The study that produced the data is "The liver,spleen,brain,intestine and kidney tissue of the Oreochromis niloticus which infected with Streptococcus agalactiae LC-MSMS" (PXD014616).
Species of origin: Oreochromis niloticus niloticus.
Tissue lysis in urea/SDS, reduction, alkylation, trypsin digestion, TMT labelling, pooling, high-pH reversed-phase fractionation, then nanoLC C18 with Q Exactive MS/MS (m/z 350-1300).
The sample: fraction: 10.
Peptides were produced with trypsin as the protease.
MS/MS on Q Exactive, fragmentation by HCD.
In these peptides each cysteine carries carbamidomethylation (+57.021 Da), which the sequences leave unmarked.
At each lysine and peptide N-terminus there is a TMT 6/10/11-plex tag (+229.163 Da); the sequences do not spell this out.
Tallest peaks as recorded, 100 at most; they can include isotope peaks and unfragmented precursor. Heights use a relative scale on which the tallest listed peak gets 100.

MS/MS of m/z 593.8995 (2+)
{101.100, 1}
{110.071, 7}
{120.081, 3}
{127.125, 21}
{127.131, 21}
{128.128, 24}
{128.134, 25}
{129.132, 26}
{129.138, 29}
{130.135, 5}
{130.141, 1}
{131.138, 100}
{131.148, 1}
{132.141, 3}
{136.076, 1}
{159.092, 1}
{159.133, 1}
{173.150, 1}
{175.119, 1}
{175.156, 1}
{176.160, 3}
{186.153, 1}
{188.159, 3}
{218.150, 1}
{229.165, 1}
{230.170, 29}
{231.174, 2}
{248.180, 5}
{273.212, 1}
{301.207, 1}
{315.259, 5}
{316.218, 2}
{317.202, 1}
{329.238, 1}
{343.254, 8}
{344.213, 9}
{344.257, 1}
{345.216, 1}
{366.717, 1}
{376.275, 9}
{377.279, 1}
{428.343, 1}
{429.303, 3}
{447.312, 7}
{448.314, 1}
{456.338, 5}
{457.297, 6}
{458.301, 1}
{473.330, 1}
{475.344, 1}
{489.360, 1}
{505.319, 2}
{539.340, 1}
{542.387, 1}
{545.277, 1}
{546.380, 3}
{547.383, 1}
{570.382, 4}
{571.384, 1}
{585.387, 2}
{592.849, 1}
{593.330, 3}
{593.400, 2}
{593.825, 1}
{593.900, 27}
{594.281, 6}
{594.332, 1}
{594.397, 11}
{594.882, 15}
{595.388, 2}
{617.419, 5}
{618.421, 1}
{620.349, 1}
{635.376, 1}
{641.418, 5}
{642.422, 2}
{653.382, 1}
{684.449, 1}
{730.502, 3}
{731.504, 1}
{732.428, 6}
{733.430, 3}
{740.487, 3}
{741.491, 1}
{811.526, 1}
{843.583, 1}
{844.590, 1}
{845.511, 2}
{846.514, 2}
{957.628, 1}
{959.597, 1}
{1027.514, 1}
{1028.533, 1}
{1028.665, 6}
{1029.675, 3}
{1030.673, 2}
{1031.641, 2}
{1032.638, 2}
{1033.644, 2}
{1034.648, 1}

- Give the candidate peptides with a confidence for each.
  NLLAVAK
Probability correct: 0.99
Next best: none

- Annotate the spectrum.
  127.125 reporter ion | 127.131 reporter ion | 128.128 reporter ion | 128.134 reporter ion | 129.132 reporter ion | 129.138 reporter ion | 130.135 reporter ion | 130.141 reporter ion | 131.138 reporter ion | 131.148 reporter ion | 132.141 reporter ion isotope | 230.170 intact tag | 231.174 intact tag isotope | 316.218 a1 | 344.213 b1 | 345.216 b1 isotope | 376.275 y1 | 377.279 y1 isotope | 429.303 a2 | 447.312 y2 | 448.314 y2 isotope | 457.297 b2 | 458.301 b2 isotope | 542.387 a3 | 546.380 y3 | 547.383 y3 isotope | 570.382 b3 | 571.384 b3 isotope | 585.387 precursor-17^2 | 593.900 precursor^2 | 594.397 precursor^2 isotope | 617.419 y4 | 618.421 y4 isotope | 641.418 b4 | 642.422 b4 isotope | 730.502 y5 | 731.504 y5 isotope | 740.487 b5 | 741.491 b5 isotope | 811.526 b6 | 843.583 y6 | 844.590 y6 isotope

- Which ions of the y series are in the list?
  y1, y2, y3, y4, y5 and y6.

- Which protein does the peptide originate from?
  Vesicle amine transport 1 (VAT1, I3IX29), residues 310 to 316.